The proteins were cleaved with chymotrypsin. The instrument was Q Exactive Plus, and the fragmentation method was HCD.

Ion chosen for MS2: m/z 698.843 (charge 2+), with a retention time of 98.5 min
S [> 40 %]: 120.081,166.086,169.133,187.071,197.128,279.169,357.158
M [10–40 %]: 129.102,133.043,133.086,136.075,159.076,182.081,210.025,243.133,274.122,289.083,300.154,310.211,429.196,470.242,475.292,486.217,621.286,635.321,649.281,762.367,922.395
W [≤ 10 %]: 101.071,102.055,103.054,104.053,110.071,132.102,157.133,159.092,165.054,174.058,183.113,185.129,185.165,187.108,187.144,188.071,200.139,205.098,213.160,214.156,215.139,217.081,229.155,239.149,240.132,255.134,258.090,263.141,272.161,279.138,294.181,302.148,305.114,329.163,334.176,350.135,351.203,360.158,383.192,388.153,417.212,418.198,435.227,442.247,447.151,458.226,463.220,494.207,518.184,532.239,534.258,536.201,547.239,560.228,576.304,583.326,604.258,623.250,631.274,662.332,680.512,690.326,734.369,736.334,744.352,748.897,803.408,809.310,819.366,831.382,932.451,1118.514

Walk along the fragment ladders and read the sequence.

Precursor at m/z 698.843 and 2+, hence neutral mass 1395.671 Da.

The y ions, taken from the C-terminus, build up from water plus a proton (19.018):
y1 166.086: +147.068 = F
y2 279.169: +113.083 = L/I
y4 475.292: +196.123 = a gap that may be P + V (this step gives no order)
y5 635.321: +160.029 = C(+57.02)
Delta mass, final y ion to intact peptide (MH+): 761.36 = an open gap

b ladder, read from the N-terminal end, beginning with a proton (1.007):
b? 187.071: +186.064 = a gap that may be W, or A + D, or E + G (this step gives no order)
b? 300.154: +113.083 = L/I
b? 429.196: +129.042 = E
b? 486.217: +57.021 = G
b? 649.281: +163.064 = Y
b? 762.367: +113.086 = L/I
b? 922.395: +160.028 = C(+57.02)
b? 1118.514: +196.119 = a gap that may be P + V (this step gives no order)
Whole peptide (MH+, less water) minus the last b ion: 260.15 = a gap that may be F + L/I (this step gives no order)

From these steps alone: (186.064 Da)LEGYLC[Carbamidomethyl](196.119 Da)LF. Read L as L or I.

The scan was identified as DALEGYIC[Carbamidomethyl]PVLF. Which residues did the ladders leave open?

186.064: DA, 186.064 by calculation
196.119: PV, 196.121 by calculation
Its calculated mass is 1395.674 Da, and the precursor gives 1395.671.

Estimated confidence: 0.99
Assigned peaks: 102.055 E immonium, 120.081 F immonium, 133.043 C(cam) immonium, 136.075 Y immonium, 157.133 int(AL-CO), 159.076 a2+, 166.086 y1+, 169.133 int(PV-CO), 185.129 int(AL), 185.165 int(VL-CO), 187.071 b2+, 197.128 int(PV), 213.160 int(VL), 215.139 int(LE-CO), 243.133 int(LE), 258.090 int(C[Carbamidomethyl]P), 272.161 a3+, 274.122 int(IC[Carbamidomethyl]), 279.169 y2+, 300.154 b3+, 310.211 int(PVL), 334.176 int(GYI), 350.135 int(EGY), 357.158 int(C[Carbamidomethyl]PV), 429.196 b4+, 458.226 a5+, 463.220 int(LEGY), 470.242 int(IC[Carbamidomethyl]PV), 475.292 y4+, 486.217 b5+, 494.207 int(GYIC[Carbamidomethyl]), 621.286 a6+, 631.274 b6-H2O+, 635.321 y5+, 649.281 b6+, 690.326 p-NH3++, 734.369 a7+, 744.352 b7-H2O+, 762.367 b7+, 922.395 b8+, 1118.514 b10+